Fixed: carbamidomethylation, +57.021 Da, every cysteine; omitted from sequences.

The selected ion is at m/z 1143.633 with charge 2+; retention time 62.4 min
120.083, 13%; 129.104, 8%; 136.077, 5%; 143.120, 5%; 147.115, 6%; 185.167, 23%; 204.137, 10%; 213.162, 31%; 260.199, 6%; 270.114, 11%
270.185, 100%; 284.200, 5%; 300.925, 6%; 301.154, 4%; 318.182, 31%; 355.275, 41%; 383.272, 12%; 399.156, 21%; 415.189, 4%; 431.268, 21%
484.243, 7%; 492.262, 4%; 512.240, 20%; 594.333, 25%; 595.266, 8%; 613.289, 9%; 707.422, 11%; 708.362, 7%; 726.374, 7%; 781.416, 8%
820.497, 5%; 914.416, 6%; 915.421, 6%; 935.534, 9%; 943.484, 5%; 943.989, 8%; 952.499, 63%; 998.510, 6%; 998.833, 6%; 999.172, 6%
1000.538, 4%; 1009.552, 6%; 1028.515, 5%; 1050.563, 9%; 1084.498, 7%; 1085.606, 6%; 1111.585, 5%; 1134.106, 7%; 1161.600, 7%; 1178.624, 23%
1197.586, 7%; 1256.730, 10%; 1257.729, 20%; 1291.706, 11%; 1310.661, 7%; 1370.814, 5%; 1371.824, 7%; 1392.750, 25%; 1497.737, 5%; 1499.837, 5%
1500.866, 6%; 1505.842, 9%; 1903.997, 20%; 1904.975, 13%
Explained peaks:
129.104	y1-H2O
136.077	immonium Y
147.115	y1
185.167	a2
204.137	y2
213.162	b2
270.114	internal-PGD
270.185	b3
284.200	internal-IGL
301.154	y3-NH3
318.182	y3
355.275	a4
383.272	b4
399.156	internal-PGDE
415.189	internal-GDEI
431.268	y4
512.240	internal-PGDEI
594.333	y5
613.289	internal-PGDEIT
707.422	y6
781.416	b8
820.497	y7
935.534	y8
943.484	y17-H2O 2+
943.989	y17-NH3 2+
952.499	y17 2+
1000.538	y18-NH3 2+
1050.563	y9
1161.600	y10-NH3
1178.624	y10
1291.706	y11
1392.750	y12
1505.842	y13
1903.997	y17
Hits: {"VIGLPGDEITIQDDILYINGK": 0.99}
Calculated monoisotopic mass: 2285.2155 Da; Cleavages seen: 16 of 20; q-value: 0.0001; Protein: Signal peptidase I (lepB, A0AAW9JVG0); Organism: Carnobacterium maltaromaticum; Measured neutral mass: 2285.251 Da; Residues whose order the peaks leave open: V1-I2, P5-E8

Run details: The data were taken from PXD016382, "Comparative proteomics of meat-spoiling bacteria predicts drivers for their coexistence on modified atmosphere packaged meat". Sample conditions: material: bacterial cells; medium: meat simulation medium; time: exponential growth phase. Peptides were produced with trypsin as the protease. Data were collected with HCD fragmentation on Q Exactive HF-X.